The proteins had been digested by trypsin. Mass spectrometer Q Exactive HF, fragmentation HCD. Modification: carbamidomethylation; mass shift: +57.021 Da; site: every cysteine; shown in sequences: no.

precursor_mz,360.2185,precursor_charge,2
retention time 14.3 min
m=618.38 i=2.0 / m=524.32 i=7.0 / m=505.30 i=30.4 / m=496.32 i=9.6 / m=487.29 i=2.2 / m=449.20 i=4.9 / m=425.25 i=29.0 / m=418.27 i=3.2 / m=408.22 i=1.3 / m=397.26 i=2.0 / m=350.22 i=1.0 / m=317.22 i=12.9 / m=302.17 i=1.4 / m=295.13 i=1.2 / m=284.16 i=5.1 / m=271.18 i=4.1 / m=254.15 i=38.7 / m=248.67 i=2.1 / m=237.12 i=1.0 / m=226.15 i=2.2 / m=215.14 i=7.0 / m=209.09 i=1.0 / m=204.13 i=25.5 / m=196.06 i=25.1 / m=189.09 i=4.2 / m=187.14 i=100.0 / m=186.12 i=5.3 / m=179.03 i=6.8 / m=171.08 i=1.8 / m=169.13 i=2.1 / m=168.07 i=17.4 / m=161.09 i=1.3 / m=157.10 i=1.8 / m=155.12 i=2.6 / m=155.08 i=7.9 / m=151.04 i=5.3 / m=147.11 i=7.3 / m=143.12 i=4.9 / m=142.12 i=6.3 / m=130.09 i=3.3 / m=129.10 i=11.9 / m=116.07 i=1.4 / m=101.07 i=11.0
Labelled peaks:
147.11: y1 +K
204.13: y2 +G
317.22: y3 +L
418.27: y4 +T
505.30: y5 +S
618.38: y6 +I
215.14: b2 +TI
302.17: b3 +S
129.10: y1-H2O
130.09: y1-NH3
186.12: y2-H2O
487.29: y5-H2O
284.16: b3-H2O
187.14: a2
161.09: internal ST-CO
171.08: internal ST-H2O
189.09: internal ST
Peptide call: TISTLGK (confidence 0.99)
PTMs: none
Intensity explained: 53%
Bonds covered: 6 of 6
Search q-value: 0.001
Neutral mass: 718.422 Da
Order taken from the database: none